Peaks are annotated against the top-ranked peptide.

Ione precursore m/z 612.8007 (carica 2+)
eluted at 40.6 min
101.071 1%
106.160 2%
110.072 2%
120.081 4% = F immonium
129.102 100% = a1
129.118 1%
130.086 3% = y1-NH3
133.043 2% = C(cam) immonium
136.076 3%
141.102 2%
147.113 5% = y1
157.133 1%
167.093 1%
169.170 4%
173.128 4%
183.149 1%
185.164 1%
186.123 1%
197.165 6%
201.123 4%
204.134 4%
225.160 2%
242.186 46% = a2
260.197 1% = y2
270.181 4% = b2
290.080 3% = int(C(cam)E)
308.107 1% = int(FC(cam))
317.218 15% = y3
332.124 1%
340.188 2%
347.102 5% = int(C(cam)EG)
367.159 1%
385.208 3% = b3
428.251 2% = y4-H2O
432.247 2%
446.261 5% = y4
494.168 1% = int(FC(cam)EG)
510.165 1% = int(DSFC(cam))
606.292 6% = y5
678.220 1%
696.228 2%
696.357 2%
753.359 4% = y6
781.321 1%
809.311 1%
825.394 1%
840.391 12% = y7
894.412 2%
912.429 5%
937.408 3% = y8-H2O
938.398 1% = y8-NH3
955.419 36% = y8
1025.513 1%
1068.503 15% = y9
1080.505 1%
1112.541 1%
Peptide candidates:
#1 (cam)-VLDSFC(cam)EGLK [85%]
Calculated monoisotopic mass: 1223.5856 Da
Mass error: +1.0 ppm
Organism: Bos taurus
Precursor neutral mass: 1223.587 Da
Residues whose order the peaks leave open: none

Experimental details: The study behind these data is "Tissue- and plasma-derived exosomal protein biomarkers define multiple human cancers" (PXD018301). The study's record names Homo sapiens and Mus musculus. Experimental condition: strain: 4T1 (breast cancer cell line); material: exosomes from cell culture supernatant; extract: sequential ultracentrifugation, tryptic digest. Digestion: trypsin. Which fragmentation method? HCD.